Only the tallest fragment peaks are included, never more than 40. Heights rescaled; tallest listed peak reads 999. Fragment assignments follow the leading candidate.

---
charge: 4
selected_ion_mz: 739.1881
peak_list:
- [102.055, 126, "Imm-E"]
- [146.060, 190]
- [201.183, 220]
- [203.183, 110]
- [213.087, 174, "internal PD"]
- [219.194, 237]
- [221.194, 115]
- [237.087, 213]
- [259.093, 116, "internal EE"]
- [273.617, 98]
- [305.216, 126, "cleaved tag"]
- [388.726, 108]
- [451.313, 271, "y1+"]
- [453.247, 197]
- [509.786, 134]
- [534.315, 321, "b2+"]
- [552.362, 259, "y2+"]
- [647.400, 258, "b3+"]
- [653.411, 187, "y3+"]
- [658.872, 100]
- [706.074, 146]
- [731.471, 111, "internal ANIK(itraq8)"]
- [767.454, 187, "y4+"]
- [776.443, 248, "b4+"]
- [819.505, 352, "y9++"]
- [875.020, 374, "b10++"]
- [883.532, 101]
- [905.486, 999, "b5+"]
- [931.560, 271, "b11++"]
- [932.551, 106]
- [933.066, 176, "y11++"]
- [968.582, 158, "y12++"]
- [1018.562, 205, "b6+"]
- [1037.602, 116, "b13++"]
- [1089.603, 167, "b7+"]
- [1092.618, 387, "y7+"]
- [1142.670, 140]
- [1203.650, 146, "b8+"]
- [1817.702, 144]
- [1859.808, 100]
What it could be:
#1 (itraq8)-TQLEEIANIK(itraq8)LPDLNTTK(itraq8): confident
Calculated monoisotopic mass: 2952.7264 Da; Precursor mass error: -1.0 ppm; Intensity explained: 70%

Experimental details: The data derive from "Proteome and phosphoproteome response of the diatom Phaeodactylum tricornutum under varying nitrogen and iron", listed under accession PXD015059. Taxonomy: Phaeodactylum tricornutum. Sample details: material: cells; fraction: fraction 1. Analysis was carried out on LTQ Orbitrap Velos.